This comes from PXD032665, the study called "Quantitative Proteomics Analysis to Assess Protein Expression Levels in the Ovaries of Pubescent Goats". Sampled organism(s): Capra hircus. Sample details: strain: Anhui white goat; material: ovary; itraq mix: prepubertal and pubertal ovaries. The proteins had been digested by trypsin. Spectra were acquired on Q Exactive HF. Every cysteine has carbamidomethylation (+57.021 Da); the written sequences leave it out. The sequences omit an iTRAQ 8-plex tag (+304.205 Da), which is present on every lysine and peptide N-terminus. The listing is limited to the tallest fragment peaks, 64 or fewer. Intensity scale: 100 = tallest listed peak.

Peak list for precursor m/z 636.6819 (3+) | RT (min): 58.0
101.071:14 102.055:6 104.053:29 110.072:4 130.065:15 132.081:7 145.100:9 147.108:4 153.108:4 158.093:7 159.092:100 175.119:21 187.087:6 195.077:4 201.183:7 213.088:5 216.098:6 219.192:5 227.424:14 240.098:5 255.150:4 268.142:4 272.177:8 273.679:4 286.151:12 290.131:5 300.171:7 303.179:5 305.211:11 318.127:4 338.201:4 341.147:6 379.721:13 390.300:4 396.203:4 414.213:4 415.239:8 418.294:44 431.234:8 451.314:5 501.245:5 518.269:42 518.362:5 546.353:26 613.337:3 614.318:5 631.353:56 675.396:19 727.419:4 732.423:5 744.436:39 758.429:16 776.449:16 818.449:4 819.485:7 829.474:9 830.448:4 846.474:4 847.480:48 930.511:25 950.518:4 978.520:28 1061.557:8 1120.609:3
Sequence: LQETAMWLLSQQR (confidence 99%)
Calculated monoisotopic mass: 1907.0242 Da; Precursor error: -0.2 ppm; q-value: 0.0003; Source protein: Uncharacterized protein (LOC102189753, A0A452FKE5); Species: Capra hircus; Neutral mass: 1907.024 Da; Order not fixed by the main ion series: none
Peaks accounted for: 175.119 [y(1) +R] | 303.179 [y(2) +Q] | 431.234 [y(3) +Q] | 518.269 [y(4) +S] | 631.353 [y(5) +L] | 744.436 [y(6) +L] | 930.511 [y(7) +W] | 1061.557 [y(8) +M] | 418.294 [b(1) +L] | 546.353 [b(2) +Q] | 675.396 [b(3) +E] | 776.449 [b(4) +T] | 847.480 [b(5) +A] | 978.520 [b(6) +M] | 158.093 [y(1)-NH3] | 286.151 [y(2)-NH3] | 414.213 [y(3)-NH3] | 501.245 [y(4)-NH3] | 613.337 [y(5)-H2O] | 614.318 [y(5)-NH3] | 727.419 [y(6)-NH3] | 758.429 [b(4)-H2O] | 829.474 [b(5)-H2O] | 830.448 [b(5)-NH3] | 390.300 [a(1)] | 518.362 [a(2)] | 819.485 [a(5)] | 216.098 [internal SQ] | 272.177 [internal WL-CO] | 290.131 [internal MW-CO] | 300.171 [internal WL] | 318.127 [internal MW] | 101.071 [imm(Q)] | 102.055 [imm(E)] | 104.053 [imm(M)] | 159.092 [imm(W)] | 305.211 [whole tag]